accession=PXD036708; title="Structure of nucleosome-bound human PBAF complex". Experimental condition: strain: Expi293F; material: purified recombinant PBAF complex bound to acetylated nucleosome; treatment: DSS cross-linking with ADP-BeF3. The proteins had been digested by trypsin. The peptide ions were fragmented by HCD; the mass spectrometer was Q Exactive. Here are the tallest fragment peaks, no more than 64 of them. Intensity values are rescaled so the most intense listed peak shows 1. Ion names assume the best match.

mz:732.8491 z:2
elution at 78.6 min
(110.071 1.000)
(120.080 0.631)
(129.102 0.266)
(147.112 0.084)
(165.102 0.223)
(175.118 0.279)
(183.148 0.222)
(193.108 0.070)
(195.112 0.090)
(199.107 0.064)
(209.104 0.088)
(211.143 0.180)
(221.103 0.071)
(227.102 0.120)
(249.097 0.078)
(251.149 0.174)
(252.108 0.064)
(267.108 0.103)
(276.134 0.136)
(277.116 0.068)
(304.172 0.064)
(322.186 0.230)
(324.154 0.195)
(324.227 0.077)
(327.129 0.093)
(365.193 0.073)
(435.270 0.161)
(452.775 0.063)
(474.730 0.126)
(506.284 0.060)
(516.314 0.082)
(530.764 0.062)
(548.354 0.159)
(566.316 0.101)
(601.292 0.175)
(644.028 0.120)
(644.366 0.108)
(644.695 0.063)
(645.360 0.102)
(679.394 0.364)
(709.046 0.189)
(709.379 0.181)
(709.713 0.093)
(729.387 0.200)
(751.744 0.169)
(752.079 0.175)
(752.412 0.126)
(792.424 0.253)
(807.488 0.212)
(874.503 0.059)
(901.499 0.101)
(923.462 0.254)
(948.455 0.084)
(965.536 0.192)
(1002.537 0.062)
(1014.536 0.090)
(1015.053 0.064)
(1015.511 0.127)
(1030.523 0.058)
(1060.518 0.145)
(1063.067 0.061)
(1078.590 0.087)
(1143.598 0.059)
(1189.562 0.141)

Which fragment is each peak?
110.071 = immonium H | 120.080 = immonium F | 175.118 = y1 | 923.462 = y7 | 792.424 = y6 | 1060.518 = y8 | 1189.562 = y9 | 276.134 = b2 | 645.360 = y5 | 516.314 = y4 | 530.764 = y8^2

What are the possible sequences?
FQEHMFEVLER
Posterior probability: 99%

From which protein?
Protein polybromo-1 (PBRM1, Q86U86), residues 840 to 850.

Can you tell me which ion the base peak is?
The ion at m/z 110.071 is immonium H, corresponding to the immonium ion of histidine.

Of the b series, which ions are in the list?
b2.

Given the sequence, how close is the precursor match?
Theory gives m/z 732.8506; the error is then -2.1 ppm.